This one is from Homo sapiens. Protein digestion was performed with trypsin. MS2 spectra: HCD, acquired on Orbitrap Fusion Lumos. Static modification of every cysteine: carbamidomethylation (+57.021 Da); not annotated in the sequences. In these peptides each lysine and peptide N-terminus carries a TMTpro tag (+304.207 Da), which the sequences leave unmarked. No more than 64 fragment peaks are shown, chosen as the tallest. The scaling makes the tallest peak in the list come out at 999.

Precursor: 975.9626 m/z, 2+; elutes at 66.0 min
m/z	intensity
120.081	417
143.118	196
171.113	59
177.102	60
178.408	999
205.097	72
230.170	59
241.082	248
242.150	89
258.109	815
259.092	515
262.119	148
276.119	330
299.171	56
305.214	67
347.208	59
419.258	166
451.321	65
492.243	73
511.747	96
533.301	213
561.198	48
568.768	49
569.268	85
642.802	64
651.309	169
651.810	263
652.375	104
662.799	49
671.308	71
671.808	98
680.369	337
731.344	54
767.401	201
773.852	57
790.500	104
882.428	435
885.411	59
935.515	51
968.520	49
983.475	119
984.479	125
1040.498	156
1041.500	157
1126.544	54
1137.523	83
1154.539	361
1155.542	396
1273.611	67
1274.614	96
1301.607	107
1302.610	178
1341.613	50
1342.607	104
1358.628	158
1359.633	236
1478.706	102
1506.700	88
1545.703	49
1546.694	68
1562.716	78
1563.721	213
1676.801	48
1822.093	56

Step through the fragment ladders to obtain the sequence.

A neutral mass of 1949.911 Da follows from the precursor at m/z 975.9626 with charge 2+.

b ladder, read from the N-terminal end, beginning with a proton (1.007):
b1 419.258: +418.251 = N with the terminal +304.21
b2 533.301: +114.043 = N
b3 680.369: +147.068 = F
b4 767.401: +87.032 = S
b5 882.428: +115.027 = D
b6 983.475: +101.047 = T
b7 1040.498: +57.023 = G
b8 1154.539: +114.041 = N
b9 1301.607: +147.068 = F
b10 1358.628: +57.021 = G
b12 1562.716: +204.088 = a gap that could be F + G
How far from the last b ion to MH+ minus water? 370.19 = a stretch that the mass alone does not identify

The steps fix NNFSDTGNFG{204.088}{370.19}, where a mass stands for residues that they leave open.

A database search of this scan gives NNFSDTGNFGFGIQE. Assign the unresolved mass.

204.088: FG, 204.090 by calculation
370.19: IQE, 370.185 by calculation
Whole peptide: calculated 1949.908 Da, measured 1949.911.

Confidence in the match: confident, 99%
Peak annotations: {"y2": 276.119, "b1": 419.258, "b2": 533.301, "b3": 680.369, "b4": 767.401, "b5": 882.428, "b6": 983.475, "b7": 1040.498, "b8": 1154.539, "b9": 1301.607, "b10": 1358.628, "b12": 1562.716, "y2-H2O": 258.109, "y2-NH3": 259.092, "b8-NH3": 1137.523, "b10-NH3": 1341.613, "b12-NH3": 1545.703, "a3": 652.375, "a8": 1126.544, "a9": 1273.611, "int GI-CO": 143.118, "int GI": 171.113, "int FG-CO": 177.102, "int FG": 205.097, "int IQ": 242.150, "int NF": 262.119, "int GIQ": 299.171, "immonium F": 120.081, "tag ion": 305.214, "b6 M+1": 984.479, "b7 M+1": 1041.500, "b8 M+1": 1155.542, "a9 M+1": 1274.614, "b10 M+1": 1359.633, "b12-NH3 M+1": 1546.694}